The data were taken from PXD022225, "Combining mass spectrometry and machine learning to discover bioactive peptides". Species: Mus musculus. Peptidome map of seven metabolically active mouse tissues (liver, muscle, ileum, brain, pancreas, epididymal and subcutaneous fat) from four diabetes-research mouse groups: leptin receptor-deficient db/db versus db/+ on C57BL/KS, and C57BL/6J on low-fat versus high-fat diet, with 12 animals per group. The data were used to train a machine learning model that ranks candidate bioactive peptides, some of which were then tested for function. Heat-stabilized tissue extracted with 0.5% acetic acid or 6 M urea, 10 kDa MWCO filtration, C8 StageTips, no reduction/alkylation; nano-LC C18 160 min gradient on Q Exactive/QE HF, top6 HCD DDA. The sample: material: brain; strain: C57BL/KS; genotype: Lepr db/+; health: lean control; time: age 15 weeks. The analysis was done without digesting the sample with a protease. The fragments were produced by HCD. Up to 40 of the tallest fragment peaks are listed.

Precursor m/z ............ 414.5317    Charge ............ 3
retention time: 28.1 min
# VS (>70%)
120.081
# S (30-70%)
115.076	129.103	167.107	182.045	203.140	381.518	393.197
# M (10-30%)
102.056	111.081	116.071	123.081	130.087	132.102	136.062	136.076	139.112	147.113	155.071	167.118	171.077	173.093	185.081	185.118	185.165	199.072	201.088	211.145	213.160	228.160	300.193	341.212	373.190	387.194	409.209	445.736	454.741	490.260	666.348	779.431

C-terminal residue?
Lysine, K.

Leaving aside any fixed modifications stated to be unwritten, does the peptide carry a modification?
Yes, report oxidation on M2.

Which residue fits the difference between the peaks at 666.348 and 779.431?
Between the peaks lies a gap of 113.083, matching leucine or isoleucine (L/I), for which the residue mass is 113.084.

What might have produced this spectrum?
DM[Oxidation]AEIEKFDK, 0.99

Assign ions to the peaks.
- immonium F, 120.081
- y1-H2O, 129.103
- p-CH4SO^3, 393.197
- y3, 409.209
- y8^2, 490.260
- y1, 147.113
- b2-CH4SO, 199.072
- immonium E, 102.056
- y7-H2O^2, 445.736
- y1-NH3, 130.087
- y7^2, 454.741
- y6, 779.431
- y5, 666.348

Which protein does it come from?
Thymosin beta-4 (Tmsb4x, P20065), residues 12 to 21.

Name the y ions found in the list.
y1, y3, y5, y6, y7 and y8.